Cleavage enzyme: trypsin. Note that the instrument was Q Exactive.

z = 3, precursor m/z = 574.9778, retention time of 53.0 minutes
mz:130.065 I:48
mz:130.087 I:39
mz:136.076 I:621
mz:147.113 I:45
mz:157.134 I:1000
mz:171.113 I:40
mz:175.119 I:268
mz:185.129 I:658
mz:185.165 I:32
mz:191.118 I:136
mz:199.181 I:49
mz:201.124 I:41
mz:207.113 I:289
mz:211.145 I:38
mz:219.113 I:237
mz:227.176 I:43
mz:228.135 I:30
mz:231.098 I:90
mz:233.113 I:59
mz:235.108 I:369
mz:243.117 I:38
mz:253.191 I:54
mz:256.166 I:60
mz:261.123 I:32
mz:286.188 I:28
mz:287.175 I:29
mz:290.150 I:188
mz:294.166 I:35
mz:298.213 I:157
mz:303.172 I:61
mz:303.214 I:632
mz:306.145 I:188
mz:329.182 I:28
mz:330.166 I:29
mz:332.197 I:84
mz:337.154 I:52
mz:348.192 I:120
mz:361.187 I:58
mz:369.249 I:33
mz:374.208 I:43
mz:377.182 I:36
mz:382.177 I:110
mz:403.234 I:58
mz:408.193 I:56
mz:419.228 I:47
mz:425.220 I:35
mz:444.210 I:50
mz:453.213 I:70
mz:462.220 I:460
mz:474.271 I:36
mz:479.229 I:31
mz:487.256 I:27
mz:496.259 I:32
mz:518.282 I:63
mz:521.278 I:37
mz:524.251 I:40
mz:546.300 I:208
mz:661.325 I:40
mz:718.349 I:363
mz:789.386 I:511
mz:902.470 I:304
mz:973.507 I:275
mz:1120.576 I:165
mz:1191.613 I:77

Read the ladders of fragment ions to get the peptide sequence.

With m/z 574.9778 and charge 3+, the precursor has a neutral mass of 1721.912 Da.

y ions, from the C-terminus, starting at water plus a proton (19.018):
y1 175.119: +156.101 = R
y2 303.214: +128.095 = K
y4 546.300: +243.086 = possibly D + Q, or E + N, or G + W
y5 661.325: +115.025 = D
y6 718.349: +57.024 = G
y7 789.386: +71.037 = A
y8 902.470: +113.084 = L/I
y9 973.507: +71.037 = A
y10 1120.576: +147.069 = F
y11 1191.613: +71.037 = A
From the end of the y ladder to the whole peptide (MH+): 531.31 = a gap (residues unknown)

Start at 1.007 (a proton) and follow the b series from the N-terminus:
b2 185.129: +184.122 = possibly A + L/I
b3 298.213: +113.084 = L/I
b4 369.249: +71.036 = A

b 369.249 plus y 1191.613 differs from the neutral mass plus two protons by 163.06 = Y

Partial sequence: [184.122]LAYAFALAGD[243.086]KR. Read L as L or I.

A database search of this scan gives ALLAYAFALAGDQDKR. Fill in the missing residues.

184.122 Da is AL, whose residues add up to 184.121.
243.086 Da is QD, whose residues add up to 243.086.
Total: 1721.910 Da calculated, 1721.912 Da from the precursor.

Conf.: almost certain
Peak assignments: 136.076 -> imm. Y; 157.134 -> a2; 175.119 -> y1; 185.129 -> b2; 191.118 -> int AF-28; 199.181 -> int LL-28; 207.113 -> int AY-28; 219.113 -> int AF; 227.176 -> int LL; 235.108 -> int AY; 256.166 -> int ALA; 286.188 -> y2-17; 290.150 -> int AFA; 298.213 -> b3; 303.214 -> y2; 306.145 -> int AYA; 332.197 -> int FAL; 348.192 -> int LAY; 369.249 -> b4; 382.177 -> int YAF; 403.234 -> int AFAL; 419.228 -> int LAYA; 453.213 -> int AYAF; 487.256 -> y9^2; 546.300 -> y4; 661.325 -> y5; 718.349 -> y6; 789.386 -> y7; 902.470 -> y8; 973.507 -> y9; 1120.576 -> y10; 1191.613 -> y11